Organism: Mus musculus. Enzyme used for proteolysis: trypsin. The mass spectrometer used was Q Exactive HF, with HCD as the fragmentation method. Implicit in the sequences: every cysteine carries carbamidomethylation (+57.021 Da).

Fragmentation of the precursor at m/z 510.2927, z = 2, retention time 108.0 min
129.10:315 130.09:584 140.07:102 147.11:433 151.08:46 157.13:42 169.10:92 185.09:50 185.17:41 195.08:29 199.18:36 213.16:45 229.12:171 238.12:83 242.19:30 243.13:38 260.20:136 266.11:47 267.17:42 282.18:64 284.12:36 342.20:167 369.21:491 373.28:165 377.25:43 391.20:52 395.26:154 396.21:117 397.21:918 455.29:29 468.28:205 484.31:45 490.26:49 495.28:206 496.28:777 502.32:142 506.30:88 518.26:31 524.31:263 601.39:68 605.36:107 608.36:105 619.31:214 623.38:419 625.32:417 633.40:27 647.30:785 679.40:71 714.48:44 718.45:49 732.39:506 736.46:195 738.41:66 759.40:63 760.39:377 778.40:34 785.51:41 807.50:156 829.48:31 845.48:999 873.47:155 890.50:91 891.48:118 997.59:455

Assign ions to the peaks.
a8 (845.48); b6 (647.30); y1-NH3 (130.09); a7 (732.39); y1 (147.11); b7 (760.39); y1-H2O (129.10); internal VEL (342.20); y3 (373.28); b8 (873.47); y4 (502.32); y2 (260.20); y5 (601.39); y4-H2O (484.31); y2-H2O (242.19); internal VELI (455.29)

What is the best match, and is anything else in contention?
GITM[Oxidation]VELIK (prob. 0.90)

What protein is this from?
Glutamate receptor interacting protein 2 (Grip2, G3XA20), residues 50 to 58.

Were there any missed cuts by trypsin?
Missed sites: 0.